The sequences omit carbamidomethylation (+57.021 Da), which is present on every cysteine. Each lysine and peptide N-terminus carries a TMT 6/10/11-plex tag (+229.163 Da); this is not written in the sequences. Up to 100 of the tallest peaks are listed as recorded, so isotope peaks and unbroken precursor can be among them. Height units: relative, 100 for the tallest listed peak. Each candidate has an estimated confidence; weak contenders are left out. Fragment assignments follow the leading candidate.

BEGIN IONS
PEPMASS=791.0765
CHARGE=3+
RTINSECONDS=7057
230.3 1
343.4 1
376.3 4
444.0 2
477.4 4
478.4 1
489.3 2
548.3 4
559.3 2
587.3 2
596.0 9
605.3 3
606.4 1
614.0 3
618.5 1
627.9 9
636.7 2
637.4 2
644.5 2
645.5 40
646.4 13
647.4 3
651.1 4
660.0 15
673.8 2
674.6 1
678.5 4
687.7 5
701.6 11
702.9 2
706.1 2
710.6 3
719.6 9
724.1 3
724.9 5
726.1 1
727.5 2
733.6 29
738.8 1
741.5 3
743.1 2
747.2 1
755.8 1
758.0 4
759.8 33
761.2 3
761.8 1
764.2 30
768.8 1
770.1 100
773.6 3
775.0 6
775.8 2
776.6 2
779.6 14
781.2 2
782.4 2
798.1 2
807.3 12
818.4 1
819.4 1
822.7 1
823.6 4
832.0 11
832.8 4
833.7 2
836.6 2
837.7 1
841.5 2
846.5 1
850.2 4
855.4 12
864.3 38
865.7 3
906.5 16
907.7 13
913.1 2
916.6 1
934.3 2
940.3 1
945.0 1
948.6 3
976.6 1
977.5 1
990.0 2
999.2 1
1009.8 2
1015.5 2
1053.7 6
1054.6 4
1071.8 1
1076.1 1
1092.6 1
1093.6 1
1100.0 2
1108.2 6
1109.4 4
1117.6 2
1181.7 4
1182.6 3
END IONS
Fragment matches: 376.3 y1 +K, 477.4 y2 +T, 548.3 y3 +A, 645.5 y4 +P, 759.8 y5 +N, 906.5 y6 +F, 1053.7 y7 +F, 596.0 y8 2+ +H, 1181.7 b8, 660.0 b9 2+ +H, 733.6 b10 2+ +F, 807.3 b11 2+ +F, 864.3 b12 2+ +N, 741.5 y5-H2O, 855.4 b12-H2O 2+ or b12-NH3 2+, 478.4 y2 isotope, 646.4 y4 isotope, 1054.6 y7 isotope, 1182.6 b8 isotope
Putative peptide: LSEM[+15.9949]LW[+3.9949]GDHFFNPATK
Estimated probability: 0.80
Also possible: none
Neutral mass: 2370.208 Da

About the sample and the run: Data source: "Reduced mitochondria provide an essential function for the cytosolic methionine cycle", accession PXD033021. This sample is of Paratrimastix pyriformis origin. Differential centrifugation fractions (9 pellets plus cytosol); SP3 trypsin digestion; TMT10plex labelling; pooled and high-pH reversed-phase fractionated into 8 fractions; nanoLC on 50 cm EASY-Spray column, Orbitrap Fusion SPS-MS3. Recorded for this sample: material: cells; tmt channels: differential centrifugation subcellular fractions (LOPIT). Protein cleavage by trypsin. Instrument = Orbitrap Fusion; fragmentation = CID. Fragments were measured at unit resolution, so match them within 0.5 m/z.